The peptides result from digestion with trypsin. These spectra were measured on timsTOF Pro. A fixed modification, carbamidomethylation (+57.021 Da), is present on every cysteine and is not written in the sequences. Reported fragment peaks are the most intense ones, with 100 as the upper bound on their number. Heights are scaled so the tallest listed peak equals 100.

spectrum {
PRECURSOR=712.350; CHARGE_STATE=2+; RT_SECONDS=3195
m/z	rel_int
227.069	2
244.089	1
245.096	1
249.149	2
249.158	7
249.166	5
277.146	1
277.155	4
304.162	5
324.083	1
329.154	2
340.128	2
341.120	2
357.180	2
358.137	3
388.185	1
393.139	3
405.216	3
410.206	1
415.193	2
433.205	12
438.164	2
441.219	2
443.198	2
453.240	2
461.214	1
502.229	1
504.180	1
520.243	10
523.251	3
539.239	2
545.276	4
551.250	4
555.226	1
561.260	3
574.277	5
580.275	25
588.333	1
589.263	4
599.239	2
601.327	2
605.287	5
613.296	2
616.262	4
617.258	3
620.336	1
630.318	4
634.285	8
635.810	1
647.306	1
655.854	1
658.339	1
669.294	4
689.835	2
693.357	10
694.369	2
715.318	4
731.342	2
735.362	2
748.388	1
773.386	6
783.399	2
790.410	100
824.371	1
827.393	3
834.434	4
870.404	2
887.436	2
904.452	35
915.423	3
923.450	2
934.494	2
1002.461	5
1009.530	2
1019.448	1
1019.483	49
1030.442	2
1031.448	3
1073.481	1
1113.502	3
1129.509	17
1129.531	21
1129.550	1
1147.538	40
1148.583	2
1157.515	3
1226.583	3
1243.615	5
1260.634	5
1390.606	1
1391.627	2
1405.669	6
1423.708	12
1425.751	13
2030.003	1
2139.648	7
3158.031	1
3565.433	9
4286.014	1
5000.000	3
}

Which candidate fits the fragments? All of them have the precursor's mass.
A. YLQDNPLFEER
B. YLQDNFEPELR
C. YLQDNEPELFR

Pick A, YLQDNPLFEER.

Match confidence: 0.99
Explained peaks: 790.410 -> y6; 1019.483 -> y8; 1147.538 -> y9; 904.452 -> y7; 580.275 -> y4; 1129.531 -> y9-H2O; 433.205 -> y3; 520.243 -> b4; 693.357 -> y5; 634.285 -> b5; 249.158 -> a2; 773.386 -> y6-NH3; 1243.615 -> y10-NH3; 304.162 -> y2; 574.277 -> y9^2; 1260.634 -> y10; 1002.461 -> y8-NH3; 277.155 -> b2; 405.216 -> b3; 358.137 -> int(QDN); 827.393 -> b7-NH3; 617.258 -> b5-NH3; 731.342 -> b6; 887.436 -> y7-NH3; 357.180 -> int(LQD); 415.193 -> y3-H2O; 388.185 -> b3-NH3; 502.229 -> b4-H2O